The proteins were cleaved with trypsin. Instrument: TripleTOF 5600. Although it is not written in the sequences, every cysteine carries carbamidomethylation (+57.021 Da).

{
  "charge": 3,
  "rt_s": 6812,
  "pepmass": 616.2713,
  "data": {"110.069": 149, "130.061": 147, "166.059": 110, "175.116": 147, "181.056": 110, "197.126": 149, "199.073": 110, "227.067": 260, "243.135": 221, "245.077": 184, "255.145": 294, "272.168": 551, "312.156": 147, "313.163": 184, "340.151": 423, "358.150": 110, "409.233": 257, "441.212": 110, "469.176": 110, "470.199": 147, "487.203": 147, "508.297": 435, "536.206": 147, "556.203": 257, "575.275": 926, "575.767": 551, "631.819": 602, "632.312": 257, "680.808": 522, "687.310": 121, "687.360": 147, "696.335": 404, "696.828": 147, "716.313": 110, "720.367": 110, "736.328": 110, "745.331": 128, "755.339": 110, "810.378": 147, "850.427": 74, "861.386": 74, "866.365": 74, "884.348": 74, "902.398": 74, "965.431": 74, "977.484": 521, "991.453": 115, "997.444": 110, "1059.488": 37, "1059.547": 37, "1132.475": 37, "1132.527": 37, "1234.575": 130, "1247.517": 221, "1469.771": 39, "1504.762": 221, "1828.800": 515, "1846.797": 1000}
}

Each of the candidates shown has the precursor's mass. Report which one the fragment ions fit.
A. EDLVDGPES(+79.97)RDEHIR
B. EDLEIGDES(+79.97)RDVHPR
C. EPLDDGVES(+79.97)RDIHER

Candidate B, EDLEIGDES(+79.97)RDVHPR. How many b and y ions match? 3 for A, 9 for B and 2 for C.

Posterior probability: 0.99
Explained peaks: y(1) (175.116), y(2) (272.168), y(3) (409.233), y(4) (508.297), y(10) (1247.517), y(11)²⁺ (680.808), y(12)²⁺ (745.331), b(2) (245.077), b(4) (487.203), y(2)-NH3 (255.145), y(8)-H3PO4 (977.484), y(10)-H3PO4²⁺ (575.275), y(11)-H3PO4²⁺ (631.819), y(12)-H3PO4²⁺ (696.335), y(12)-H2O²⁺ (736.328), y(13)-H3PO4 (1504.762), y(14)-H3PO4²⁺ (810.378), b(2)-H2O (227.067), b(3)-H2O (340.151), precursor (1846.797), LE internal (243.135), H immonium (110.069)